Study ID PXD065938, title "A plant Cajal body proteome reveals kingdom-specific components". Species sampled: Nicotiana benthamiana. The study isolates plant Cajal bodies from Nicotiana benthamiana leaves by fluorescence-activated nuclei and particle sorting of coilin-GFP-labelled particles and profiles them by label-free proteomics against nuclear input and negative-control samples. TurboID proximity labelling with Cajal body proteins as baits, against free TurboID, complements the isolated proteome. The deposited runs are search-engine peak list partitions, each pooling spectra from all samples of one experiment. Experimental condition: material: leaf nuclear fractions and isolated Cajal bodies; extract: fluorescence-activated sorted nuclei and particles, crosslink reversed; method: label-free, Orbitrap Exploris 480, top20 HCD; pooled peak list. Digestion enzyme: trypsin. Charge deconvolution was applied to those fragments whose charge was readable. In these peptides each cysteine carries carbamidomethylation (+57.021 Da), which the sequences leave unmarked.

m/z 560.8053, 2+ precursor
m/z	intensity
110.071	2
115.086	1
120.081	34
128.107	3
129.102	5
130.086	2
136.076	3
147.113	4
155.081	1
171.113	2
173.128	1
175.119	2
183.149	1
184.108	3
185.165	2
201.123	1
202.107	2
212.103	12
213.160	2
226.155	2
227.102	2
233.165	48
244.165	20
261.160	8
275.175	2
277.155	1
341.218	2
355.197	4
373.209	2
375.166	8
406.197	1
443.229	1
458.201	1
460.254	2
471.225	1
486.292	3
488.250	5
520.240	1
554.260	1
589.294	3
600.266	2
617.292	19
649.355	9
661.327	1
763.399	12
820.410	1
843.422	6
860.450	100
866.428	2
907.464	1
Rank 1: FIPNYLEPK
Match confidence: high, 99%
Could also be: none
Modifications: none
Chemical formula: C55H81N11O14
Precursor error: -0.4 ppm
Share of listed intensity explained: 89%
Order not fixed by the main ion series: F1-I2
Ions assigned:
| m/z | ion |
|---|---|
| 147.113 | y1 +K |
| 244.165 | y2 +P |
| 373.209 | y3 +E |
| 486.292 | y4 +L |
| 649.355 | y5 +Y |
| 763.399 | y6 +N |
| 860.450 | y7 +P |
| 261.160 | b2 +FI |
| 129.102 | y1-H2O |
| 130.086 | y1-NH3 |
| 226.155 | y2-H2O |
| 355.197 | y3-H2O |
| 843.422 | y7-NH3 |
| 233.165 | a2 |
| 184.108 | int PN-CO |
| 212.103 | int PN |
| 227.102 | int EP |
| 277.155 | int YL |
| 375.166 | int PNY |
| 406.197 | int YLE |
| 488.250 | int IPNY |
| 520.240 | int NYLE |
| 617.292 | int PNYLE |
| 120.081 | F immonium |
| 136.076 | Y immonium |